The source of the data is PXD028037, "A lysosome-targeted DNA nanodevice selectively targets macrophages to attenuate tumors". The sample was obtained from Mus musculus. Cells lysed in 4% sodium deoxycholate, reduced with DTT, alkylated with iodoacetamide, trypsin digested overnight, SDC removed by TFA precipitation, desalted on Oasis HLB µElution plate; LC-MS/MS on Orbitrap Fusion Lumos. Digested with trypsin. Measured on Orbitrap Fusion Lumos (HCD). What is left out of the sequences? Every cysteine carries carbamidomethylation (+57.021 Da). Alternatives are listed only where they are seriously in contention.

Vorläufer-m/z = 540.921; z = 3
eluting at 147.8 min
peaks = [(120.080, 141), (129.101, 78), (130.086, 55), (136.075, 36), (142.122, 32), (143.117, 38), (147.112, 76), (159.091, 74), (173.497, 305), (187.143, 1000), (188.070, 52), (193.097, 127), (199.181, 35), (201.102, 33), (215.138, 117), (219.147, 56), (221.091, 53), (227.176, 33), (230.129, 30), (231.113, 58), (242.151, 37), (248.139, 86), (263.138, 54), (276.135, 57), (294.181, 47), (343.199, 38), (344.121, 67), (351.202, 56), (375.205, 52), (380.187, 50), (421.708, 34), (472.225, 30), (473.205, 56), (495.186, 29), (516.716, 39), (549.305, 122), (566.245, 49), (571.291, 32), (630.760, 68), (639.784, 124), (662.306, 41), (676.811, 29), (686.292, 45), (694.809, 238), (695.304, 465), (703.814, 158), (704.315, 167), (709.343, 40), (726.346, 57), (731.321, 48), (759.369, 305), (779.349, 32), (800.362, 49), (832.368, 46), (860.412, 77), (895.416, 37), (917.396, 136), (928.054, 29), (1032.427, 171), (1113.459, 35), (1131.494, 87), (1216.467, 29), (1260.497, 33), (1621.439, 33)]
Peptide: TIQFVDWCPTGFK and a sodium ion in place of a proton (+21.982 Da), position not fixed by the fragments
Confidence: fairly confident
Runners-up: none in contention
Precursor neutral mass: 1619.741 Da
Fragment ions: a2 (187.143), y11-17^2 (695.304), y11-18^2 (694.809), y8 (1032.427), y11^2 iso1 (704.315), y11^2 (703.814), immonium F (120.080), y10^2 (639.784), y5 (549.305), b2 (215.138), y9 (1131.494), int. QF-28 (248.139), y1-18 (129.101), y1 (147.112), immonium W (159.091), int. QF (276.135), b6 (726.346), y3 (351.202), y1-17 (130.086), int. QFV (375.205), y9^2 (566.245), y2 (294.181), y6 (709.343), y8^2 (516.716), b3 (343.199), y7 (895.416), int. IQ (242.151)